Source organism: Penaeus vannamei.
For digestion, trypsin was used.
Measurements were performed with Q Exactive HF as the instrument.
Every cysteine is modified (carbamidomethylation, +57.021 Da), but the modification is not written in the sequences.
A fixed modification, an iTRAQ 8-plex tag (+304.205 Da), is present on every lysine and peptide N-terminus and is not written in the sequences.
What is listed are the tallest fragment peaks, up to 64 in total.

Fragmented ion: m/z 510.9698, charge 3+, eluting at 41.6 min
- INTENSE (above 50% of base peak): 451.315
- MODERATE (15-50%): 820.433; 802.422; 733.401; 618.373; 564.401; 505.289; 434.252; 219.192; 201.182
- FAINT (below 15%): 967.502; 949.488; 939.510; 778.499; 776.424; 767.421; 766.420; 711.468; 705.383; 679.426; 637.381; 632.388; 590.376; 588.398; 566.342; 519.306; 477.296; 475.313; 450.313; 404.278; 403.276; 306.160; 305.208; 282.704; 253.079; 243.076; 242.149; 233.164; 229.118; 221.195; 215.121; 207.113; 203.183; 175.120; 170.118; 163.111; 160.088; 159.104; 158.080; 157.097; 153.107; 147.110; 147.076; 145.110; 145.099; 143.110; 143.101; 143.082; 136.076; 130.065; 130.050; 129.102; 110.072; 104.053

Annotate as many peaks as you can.
- 451.315: y1+ +K
- 564.401: y2+ +I
- 282.704: y2++
- 711.468: y3+ +F
- 434.252: b1+ +E
- 505.289: b2+ +A
- 618.373: b3+ +I
- 733.401: b4+ +D
- 820.433: b5+ +S
- 967.502: b6+ +F
- 802.422: b5-H2O+
- 949.488: b6-H2O+
- 477.296: a2+
- 590.376: a3+
- 939.510: a6+
- 229.118: int ID

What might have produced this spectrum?
EAIDSFIK - 99%